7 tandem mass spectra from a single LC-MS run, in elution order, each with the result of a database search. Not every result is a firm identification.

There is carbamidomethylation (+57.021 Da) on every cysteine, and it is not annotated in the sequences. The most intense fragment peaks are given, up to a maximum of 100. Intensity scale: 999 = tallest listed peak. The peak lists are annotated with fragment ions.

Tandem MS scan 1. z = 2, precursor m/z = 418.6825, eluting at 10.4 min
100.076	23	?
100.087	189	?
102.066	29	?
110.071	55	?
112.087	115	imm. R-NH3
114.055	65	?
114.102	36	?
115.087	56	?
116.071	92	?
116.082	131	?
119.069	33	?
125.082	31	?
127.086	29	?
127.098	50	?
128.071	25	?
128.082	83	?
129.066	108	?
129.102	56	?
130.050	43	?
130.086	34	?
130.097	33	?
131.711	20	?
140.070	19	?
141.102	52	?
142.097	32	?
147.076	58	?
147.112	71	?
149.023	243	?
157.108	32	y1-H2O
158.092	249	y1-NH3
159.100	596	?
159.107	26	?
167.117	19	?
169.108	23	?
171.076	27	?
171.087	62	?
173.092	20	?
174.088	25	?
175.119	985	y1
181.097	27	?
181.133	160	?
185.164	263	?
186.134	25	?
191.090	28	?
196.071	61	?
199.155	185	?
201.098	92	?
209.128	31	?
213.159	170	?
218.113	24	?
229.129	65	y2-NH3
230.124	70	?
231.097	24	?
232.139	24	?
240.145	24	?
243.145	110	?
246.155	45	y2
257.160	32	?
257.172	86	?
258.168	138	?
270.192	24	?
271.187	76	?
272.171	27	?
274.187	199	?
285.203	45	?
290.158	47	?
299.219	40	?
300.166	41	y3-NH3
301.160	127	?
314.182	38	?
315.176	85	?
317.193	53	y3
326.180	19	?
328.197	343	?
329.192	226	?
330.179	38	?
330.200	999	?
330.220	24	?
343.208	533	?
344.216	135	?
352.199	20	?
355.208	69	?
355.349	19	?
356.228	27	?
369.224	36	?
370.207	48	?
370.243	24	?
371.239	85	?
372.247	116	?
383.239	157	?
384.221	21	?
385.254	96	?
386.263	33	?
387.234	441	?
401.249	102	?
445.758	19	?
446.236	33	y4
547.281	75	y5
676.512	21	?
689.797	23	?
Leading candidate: ECTEAAR - high, 85%
Theoretical neutral mass: 835.3494 Da; Precursor error: +1.2 ppm; Measured neutral mass: 835.350 Da; Stretches of unproven order: E1-C2

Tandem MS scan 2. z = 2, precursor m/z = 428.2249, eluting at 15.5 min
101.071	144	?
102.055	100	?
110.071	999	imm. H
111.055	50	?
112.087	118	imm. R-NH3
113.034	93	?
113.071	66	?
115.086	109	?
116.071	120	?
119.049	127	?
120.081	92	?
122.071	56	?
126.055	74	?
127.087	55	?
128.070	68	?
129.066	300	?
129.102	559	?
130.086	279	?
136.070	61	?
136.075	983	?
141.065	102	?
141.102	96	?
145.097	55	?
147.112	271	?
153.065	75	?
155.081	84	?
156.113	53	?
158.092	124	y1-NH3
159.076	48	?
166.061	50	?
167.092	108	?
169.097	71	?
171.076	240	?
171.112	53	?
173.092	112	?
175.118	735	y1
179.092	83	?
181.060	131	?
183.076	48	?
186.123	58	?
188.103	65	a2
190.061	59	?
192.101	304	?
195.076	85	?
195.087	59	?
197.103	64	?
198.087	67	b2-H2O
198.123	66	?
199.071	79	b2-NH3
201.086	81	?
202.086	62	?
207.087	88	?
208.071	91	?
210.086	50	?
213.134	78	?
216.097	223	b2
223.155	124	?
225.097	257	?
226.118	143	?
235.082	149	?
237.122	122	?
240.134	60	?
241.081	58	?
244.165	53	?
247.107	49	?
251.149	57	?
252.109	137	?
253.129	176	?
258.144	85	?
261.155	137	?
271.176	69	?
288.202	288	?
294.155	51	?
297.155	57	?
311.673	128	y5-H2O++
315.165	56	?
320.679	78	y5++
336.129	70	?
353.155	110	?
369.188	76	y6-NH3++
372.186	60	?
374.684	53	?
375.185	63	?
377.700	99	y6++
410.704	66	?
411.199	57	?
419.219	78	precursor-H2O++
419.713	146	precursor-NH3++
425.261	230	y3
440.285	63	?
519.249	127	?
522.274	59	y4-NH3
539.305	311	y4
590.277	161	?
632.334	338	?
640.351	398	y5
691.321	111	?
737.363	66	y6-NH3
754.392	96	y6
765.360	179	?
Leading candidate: TNTNLHR - low, 60%; alternatively NTSQHLR - very low, 15%
More than one sequence is compatible with the scan.
Measured neutral mass: 854.435 Da

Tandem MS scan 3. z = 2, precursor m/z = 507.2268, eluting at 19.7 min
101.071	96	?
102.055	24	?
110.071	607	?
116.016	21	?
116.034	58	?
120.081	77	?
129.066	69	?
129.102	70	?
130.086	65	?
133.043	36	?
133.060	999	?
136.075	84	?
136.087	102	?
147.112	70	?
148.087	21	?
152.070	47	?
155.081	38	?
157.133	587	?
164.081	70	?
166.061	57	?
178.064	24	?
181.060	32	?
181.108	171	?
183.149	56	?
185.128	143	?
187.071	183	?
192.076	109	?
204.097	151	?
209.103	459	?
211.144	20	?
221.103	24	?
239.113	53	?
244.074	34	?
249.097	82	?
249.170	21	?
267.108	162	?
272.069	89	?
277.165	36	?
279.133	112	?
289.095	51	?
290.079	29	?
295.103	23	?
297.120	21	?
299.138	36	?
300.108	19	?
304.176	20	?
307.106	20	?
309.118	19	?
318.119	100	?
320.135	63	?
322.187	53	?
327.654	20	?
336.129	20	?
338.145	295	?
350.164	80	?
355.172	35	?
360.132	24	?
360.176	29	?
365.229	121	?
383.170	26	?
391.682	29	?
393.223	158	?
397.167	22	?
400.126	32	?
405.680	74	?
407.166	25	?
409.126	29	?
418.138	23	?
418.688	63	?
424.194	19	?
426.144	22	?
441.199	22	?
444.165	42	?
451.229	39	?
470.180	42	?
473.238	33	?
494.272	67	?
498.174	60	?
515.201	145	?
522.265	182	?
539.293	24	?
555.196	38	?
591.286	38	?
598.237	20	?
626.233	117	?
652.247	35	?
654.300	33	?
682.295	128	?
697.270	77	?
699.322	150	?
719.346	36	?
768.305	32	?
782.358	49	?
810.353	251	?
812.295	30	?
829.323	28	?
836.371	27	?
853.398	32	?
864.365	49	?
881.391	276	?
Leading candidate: no peptide assigned
Measured neutral mass: 1012.439 Da

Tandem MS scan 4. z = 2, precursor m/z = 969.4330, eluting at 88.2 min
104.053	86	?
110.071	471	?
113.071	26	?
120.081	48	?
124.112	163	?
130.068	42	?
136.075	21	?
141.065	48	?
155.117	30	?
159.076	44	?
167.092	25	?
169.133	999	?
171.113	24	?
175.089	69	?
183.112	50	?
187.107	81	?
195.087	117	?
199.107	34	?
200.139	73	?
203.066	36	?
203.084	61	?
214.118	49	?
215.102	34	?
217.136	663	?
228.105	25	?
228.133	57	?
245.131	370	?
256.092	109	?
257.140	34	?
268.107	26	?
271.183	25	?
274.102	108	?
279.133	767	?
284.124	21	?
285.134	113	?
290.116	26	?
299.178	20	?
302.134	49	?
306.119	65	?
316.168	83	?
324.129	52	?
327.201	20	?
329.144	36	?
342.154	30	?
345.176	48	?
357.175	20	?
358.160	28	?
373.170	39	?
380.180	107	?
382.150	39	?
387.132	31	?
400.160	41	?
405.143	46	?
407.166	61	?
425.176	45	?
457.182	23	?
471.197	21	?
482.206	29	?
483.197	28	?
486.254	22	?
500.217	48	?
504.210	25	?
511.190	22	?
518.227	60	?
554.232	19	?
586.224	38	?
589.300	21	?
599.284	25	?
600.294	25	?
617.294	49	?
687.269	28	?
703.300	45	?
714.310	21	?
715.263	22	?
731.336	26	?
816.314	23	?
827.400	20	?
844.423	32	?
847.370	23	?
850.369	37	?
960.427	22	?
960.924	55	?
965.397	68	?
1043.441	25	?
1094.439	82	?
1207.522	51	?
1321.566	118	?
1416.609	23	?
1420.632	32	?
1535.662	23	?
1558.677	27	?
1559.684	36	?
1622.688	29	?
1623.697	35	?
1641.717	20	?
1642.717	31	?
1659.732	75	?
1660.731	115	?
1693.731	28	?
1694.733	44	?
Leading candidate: unknown
Measured neutral mass: 1936.851 Da

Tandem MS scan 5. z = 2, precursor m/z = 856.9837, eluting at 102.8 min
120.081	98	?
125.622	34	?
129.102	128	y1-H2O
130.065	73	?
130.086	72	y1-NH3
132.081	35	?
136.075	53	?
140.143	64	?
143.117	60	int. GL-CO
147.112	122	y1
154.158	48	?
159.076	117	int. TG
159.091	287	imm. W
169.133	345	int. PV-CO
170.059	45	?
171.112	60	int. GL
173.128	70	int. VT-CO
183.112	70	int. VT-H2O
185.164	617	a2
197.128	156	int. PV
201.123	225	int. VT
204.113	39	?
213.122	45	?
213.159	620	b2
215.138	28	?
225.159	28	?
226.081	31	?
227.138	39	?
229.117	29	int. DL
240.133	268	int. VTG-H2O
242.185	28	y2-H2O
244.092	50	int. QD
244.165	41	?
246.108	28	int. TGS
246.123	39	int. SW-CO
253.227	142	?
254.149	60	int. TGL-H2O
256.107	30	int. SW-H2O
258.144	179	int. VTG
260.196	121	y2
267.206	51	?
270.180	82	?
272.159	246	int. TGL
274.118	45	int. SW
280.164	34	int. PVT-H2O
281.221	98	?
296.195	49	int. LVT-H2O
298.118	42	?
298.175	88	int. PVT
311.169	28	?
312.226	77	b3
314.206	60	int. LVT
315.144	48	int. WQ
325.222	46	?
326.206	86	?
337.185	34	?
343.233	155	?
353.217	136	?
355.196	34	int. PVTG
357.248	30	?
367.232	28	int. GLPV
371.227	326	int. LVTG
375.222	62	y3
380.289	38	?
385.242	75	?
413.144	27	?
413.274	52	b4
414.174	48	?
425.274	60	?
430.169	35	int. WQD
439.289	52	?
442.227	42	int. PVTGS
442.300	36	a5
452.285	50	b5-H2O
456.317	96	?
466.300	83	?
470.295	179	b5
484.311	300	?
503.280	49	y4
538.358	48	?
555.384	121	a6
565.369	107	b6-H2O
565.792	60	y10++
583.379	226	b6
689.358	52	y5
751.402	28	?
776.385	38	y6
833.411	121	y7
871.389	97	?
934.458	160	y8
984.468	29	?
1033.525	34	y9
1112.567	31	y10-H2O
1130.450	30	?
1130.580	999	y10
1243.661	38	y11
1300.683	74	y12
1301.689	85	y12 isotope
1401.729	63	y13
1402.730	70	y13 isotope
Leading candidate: VLVTGLPVTGSWQDLK - very high, 99%
Theoretical neutral mass: 1711.9509 Da; Precursor error: +1.2 ppm; Taxon: Brugia malayi; Measured neutral mass: 1711.953 Da; Stretches of unproven order: V1-L2

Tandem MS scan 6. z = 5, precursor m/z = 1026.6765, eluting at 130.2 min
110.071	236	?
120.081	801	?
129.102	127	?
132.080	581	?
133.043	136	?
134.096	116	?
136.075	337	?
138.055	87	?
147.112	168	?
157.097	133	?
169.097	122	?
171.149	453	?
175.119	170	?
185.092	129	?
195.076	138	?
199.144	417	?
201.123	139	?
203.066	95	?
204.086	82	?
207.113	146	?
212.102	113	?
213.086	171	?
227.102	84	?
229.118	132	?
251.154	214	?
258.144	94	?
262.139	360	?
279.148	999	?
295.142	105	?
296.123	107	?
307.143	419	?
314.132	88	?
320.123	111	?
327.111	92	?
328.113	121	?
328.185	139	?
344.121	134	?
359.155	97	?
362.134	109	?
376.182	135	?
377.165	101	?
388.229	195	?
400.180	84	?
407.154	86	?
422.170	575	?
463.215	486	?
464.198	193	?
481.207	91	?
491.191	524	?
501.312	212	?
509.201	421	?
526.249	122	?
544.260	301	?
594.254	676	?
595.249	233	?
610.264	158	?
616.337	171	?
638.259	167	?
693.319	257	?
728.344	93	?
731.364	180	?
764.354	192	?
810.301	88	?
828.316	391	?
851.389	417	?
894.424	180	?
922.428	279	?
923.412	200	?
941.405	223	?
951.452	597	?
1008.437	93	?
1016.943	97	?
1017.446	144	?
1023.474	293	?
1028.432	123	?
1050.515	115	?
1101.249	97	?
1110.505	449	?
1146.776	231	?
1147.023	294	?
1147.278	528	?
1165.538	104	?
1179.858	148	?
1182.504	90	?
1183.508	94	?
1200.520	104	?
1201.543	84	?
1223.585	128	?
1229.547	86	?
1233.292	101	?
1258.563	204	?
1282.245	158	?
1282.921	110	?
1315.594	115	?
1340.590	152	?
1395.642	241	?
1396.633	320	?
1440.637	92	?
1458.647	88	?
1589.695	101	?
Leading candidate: no peptide assigned
Measured neutral mass: 5128.346 Da

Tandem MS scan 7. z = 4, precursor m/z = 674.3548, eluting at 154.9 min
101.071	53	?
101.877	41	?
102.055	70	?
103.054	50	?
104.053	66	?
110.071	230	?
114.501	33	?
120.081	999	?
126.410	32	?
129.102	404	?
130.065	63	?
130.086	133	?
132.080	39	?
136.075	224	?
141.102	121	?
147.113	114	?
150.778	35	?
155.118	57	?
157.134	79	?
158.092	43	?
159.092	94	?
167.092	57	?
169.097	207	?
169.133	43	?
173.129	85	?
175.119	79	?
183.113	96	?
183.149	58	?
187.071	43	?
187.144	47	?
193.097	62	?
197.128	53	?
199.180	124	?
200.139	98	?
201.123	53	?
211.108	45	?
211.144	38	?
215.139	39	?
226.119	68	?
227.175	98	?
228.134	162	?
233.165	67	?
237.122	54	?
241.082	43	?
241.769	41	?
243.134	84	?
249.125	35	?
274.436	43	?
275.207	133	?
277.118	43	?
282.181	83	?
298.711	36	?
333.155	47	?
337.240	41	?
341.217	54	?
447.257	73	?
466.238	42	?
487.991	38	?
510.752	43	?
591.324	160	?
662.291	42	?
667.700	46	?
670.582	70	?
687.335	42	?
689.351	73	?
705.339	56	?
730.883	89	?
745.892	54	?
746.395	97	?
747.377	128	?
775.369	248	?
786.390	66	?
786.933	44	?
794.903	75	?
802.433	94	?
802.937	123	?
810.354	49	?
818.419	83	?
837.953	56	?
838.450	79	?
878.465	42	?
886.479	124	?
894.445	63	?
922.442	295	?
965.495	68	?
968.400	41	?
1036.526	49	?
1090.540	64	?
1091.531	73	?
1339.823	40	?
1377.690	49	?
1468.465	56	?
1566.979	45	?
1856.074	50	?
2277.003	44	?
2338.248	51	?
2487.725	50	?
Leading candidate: no peptide assigned
Measured neutral mass: 2693.390 Da

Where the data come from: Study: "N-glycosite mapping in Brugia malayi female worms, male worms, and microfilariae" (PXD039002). Sample from Brugia malayi. Sample conditions: material: microfilariae; time: microfilariae; treatment: PNGase F deglycosylation in 18O water; extract: total tryptic peptides (no enrichment). Digestion of the proteins employed trypsin. Instrument: Q Exactive (fragmentation by HCD).